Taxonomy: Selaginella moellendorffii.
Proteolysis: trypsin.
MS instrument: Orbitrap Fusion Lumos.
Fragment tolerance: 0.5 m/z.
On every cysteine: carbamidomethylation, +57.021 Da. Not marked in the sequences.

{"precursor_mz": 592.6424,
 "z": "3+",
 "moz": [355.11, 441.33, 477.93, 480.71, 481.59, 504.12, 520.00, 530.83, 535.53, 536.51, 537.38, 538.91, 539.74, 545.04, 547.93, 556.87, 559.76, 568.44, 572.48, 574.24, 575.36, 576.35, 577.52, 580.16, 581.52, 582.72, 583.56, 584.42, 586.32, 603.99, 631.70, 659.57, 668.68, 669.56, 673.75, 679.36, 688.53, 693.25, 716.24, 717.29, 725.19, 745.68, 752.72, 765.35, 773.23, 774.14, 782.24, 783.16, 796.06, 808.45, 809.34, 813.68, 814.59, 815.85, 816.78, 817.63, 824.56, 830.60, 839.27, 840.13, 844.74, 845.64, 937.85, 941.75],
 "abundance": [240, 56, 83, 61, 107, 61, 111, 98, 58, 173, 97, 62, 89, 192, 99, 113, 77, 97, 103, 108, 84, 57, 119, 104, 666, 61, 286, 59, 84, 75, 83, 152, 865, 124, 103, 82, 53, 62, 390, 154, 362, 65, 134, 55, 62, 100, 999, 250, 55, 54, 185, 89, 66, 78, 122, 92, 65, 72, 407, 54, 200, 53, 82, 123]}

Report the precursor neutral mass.
(m/z − 1.00728) × 3 = 1774.905 Da.

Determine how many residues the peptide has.
Length: 15 residues.

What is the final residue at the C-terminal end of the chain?
Lysine, symbol K.

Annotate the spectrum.
y9 2+ 568.44; y10 2+ 603.99; y11 2+ 668.68; y12 2+ 725.19; y13 2+ 782.24; y14 2+ 839.27; b4 441.33; b12 2+ 693.25

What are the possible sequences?
VNNIEAEIHHLDLMK
Estimated confidence: 0.99

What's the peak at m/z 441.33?
m/z 441.33 is identified as b4, representing the first 4 residues (VNNI), charge 1+.

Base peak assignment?
The signal at m/z 782.24 is annotated y13 2+: the last 13 residues (NIEAEIHHLDLMK), charge 2+.